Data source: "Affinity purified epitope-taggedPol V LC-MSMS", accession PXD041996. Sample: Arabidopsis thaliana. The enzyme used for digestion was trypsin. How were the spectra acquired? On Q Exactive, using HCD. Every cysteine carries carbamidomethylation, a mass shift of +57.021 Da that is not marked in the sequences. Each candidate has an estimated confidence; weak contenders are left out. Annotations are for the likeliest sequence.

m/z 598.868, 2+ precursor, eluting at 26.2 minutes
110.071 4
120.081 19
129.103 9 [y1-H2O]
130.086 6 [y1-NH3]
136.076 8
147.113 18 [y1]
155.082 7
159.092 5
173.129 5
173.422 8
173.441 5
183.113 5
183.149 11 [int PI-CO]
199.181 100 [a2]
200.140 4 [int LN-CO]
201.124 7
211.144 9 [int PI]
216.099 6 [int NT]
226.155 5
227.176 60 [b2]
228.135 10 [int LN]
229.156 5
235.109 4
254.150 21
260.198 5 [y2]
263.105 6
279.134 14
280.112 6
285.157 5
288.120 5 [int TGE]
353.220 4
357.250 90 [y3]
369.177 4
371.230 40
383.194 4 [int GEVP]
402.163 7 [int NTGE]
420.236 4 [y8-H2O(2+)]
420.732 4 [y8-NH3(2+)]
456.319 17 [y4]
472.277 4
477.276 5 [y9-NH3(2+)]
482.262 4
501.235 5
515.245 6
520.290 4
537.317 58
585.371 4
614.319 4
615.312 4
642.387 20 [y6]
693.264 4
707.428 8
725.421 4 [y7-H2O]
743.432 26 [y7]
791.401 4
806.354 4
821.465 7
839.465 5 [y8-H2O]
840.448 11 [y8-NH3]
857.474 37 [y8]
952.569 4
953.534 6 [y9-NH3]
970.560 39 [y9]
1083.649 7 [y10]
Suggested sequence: ILLNTGEVPIK (confident)
Mods: none
Monoisotopic mass: 1195.7176 Da
Matched intensity: 63%
Backbone bonds with an ion: 9 of 10
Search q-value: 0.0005